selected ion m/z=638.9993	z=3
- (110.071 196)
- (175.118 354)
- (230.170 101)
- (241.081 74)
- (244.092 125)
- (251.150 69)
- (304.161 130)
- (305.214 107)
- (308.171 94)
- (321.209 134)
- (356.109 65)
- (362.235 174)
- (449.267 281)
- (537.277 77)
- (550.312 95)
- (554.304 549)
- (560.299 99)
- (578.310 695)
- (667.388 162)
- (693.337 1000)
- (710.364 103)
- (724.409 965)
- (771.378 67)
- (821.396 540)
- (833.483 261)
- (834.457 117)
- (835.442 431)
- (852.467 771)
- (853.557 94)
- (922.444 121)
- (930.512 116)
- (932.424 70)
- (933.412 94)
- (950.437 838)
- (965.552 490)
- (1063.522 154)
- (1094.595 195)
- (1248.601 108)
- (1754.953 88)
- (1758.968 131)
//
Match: (+304.21)-GSEDQELQGLHLER, very high
Molecular formula: C74[13C]7H132N22[15N]2O29; Theoretical neutral mass: 1913.9768 Da; Intensity explained: 88%; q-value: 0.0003; Species: Mus musculus; Observed mass: 1913.976 Da; Order not shown by the fragments: H11-L12
Annotated peaks: 175.118 -> y1 +R | 304.161 -> y2 +E | 554.304 -> y4 +HL | 667.388 -> y5 +L | 724.409 -> y6 +G | 852.467 -> y7 +Q | 965.552 -> y8 +L | 1094.595 -> y9 +E | 362.235 -> b1 +(+304.21)-G | 449.267 -> b2 +S | 578.310 -> b3 +E | 693.337 -> b4 +D | 821.396 -> b5 +Q | 950.437 -> b6 +E | 1063.522 -> b7 +L | 1248.601 -> b9 +QG | 537.277 -> y4-NH3 | 834.457 -> y7-H2O | 835.442 -> y7-NH3 | 560.299 -> b3-H2O | 932.424 -> b6-H2O | 933.412 -> b6-NH3 | 550.312 -> a3 | 922.444 -> a6 | 244.092 -> DQ internal | 251.150 -> LH internal | 308.171 -> GLH internal | 110.071 -> imm(H) | 305.214 -> intact tag

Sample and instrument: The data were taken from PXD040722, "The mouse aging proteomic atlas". Sample: Mus musculus. The sample: strain: C57BL/6J; genotype: wild type; mixed in run: ages 6, 15, 24 and 30 months. Digestion was done with trypsin. Instrument = Orbitrap Fusion Lumos.